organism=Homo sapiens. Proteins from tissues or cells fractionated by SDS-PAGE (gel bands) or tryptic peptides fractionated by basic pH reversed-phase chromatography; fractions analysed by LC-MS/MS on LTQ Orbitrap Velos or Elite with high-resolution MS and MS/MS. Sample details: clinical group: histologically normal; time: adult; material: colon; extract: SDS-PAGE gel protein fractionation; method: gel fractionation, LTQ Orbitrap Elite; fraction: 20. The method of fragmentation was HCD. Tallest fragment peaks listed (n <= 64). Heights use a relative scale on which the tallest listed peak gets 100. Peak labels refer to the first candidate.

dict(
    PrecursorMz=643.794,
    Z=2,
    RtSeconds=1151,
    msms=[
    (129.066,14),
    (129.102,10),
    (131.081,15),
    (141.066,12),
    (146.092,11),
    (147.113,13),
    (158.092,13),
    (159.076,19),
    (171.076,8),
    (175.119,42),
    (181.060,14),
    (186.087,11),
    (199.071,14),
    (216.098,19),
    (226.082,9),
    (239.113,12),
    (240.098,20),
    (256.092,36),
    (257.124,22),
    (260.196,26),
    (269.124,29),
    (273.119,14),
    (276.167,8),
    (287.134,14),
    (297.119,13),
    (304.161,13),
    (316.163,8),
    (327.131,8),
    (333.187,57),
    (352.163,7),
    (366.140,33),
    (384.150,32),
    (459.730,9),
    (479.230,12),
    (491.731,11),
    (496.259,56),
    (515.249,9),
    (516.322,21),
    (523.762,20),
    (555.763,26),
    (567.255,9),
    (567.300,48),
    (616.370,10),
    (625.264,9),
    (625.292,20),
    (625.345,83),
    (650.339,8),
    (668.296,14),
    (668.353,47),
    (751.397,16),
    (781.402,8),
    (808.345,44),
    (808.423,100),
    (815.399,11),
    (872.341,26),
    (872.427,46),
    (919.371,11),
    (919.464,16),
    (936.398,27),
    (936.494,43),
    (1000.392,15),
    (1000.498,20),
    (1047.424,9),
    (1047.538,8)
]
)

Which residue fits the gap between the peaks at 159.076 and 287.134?
The gap equals 128.058 and corresponds to glutamine (Q), which has a residue mass of 128.059.

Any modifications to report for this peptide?
Yes. The peptide carries the following: oxidation on M6.

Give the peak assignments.
175.119 -> y1 +R, 276.167 -> y2 +T, 333.187 -> y3 +G, 159.076 -> b2 +AS, 287.134 -> b3 +Q, 158.092 -> y1-NH3, 316.163 -> y3-NH3, 141.066 -> b2-H2O, 269.124 -> b3-H2O, 131.081 -> a2

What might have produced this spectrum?
1. ASQQGM(+15.99)TAYGTR (confident, 99%)